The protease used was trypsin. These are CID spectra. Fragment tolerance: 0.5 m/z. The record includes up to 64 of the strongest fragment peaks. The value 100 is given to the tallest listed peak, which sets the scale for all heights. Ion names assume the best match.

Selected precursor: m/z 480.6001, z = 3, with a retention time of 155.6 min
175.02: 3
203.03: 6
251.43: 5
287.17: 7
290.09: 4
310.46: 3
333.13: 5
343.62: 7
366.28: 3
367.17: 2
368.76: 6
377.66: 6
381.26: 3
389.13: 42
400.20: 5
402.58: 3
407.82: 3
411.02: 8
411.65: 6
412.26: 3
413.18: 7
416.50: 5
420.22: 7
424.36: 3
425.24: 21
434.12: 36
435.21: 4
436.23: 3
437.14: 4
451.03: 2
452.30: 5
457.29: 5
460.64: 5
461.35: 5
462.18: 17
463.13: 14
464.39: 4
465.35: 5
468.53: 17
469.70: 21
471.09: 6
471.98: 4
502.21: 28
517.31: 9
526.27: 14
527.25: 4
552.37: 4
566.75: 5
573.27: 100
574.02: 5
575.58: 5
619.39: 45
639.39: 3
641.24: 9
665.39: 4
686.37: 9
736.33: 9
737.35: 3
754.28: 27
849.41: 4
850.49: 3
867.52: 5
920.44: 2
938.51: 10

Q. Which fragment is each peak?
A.
mz,ion
290.09,y2 +DR
389.13,y3 +V
502.21,y4 +L
573.27,y5 +A
686.37,y6 +I
343.62,y6 2+
400.20,y7 2+ +L
457.29,y8 2+ +N
619.39,y11 2+ +PNL
203.03,b2 +DS
641.24,b6
754.28,b7 +L
377.66,b7 2+
867.52,b8 +I
434.12,b8 2+
938.51,b9 +A
469.70,b9 2+
526.27,b10 2+ +L
736.33,b7-H2O
849.41,b8-H2O
425.24,b8-H2O 2+
920.44,b9-H2O
517.31,b10-H2O 2+
737.35,b7-H2O M+1

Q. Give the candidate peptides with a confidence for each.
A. DSPNLNLIALVDR
Match confidence: secure, 99%

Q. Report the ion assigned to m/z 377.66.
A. What appears at m/z 377.66 is b7 2+, namely the first 7 residues (DSPNLNL), charge 2+.

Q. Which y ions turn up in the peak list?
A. y2, y3, y4, y5, y6, y7, y8 and y11.